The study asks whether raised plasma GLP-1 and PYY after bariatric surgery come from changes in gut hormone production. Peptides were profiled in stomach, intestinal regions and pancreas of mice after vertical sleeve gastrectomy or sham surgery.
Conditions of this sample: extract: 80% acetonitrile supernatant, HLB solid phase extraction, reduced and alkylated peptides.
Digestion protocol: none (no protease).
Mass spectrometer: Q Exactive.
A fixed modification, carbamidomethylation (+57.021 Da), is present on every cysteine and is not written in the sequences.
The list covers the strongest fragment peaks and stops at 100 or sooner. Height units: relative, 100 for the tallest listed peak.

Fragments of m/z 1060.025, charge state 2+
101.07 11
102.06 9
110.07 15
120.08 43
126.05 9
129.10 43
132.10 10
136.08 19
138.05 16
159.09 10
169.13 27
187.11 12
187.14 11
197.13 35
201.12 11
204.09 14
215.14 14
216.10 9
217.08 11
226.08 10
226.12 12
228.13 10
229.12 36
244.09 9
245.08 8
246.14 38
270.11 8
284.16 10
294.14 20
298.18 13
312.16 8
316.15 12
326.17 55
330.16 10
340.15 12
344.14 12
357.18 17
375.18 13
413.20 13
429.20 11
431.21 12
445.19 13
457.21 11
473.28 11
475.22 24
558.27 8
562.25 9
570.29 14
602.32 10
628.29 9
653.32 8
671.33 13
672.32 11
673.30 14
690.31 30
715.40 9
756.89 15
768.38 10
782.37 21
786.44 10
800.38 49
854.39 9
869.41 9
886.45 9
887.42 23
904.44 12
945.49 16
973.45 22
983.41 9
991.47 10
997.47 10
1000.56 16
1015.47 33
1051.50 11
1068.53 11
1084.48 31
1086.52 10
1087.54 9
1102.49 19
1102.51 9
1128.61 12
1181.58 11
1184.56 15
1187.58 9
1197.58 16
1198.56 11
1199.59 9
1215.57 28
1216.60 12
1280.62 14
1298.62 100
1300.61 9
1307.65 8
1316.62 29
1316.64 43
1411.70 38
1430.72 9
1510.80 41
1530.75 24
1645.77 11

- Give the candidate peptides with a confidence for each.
  1. PVEPFTESQSLTLTDVENL | confident, 99%

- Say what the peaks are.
  immonium Q 101.07 | immonium E 102.06 | immonium F 120.08 | y1 132.10 | a2 169.13 | int. LT-CO 187.14 | b2 197.13 | int. SL 201.12 | int. LT 215.14 | int. SQ 216.10 | int. ES 217.08 | int. EN-H2O 226.08 | y2-H2O 228.13 | y2-NH3 229.12 | int. EN 244.09 | y2 246.14 | a3 298.18 | int. LTD-H2O 312.16 | int. TDV 316.15 | b3 326.17 | int. LTD 330.16 | int. DVE 344.14 | y3-H2O 357.18 | y3 375.18 | int. TLTD 431.21 | int. TDVE 445.19 | int. EPFT 475.22 | b5 570.29 | b6-H2O 653.32 | b6 671.33 | y6-H2O 672.32 | y6-NH3 673.30 | int. PFTESQ 690.31 | b7-H2O 782.37 | b7 800.38 | b8-H2O 869.41 | y8-H2O 886.45 | b8 887.42 | b9-H2O 997.47 | b9 1015.47 | parent-NH3++ 1051.50 | b10-H2O 1084.48 | y10-NH3 1087.54 | b10 1102.51 | a11 1187.58 | b11-H2O 1197.58 | b11-NH3 1198.56 | b11 1215.57 | b12-H2O 1298.62 | b12 1316.64 | b13-H2O 1411.70 | y13-H2O 1430.72 | b14 1530.75 | b15 1645.77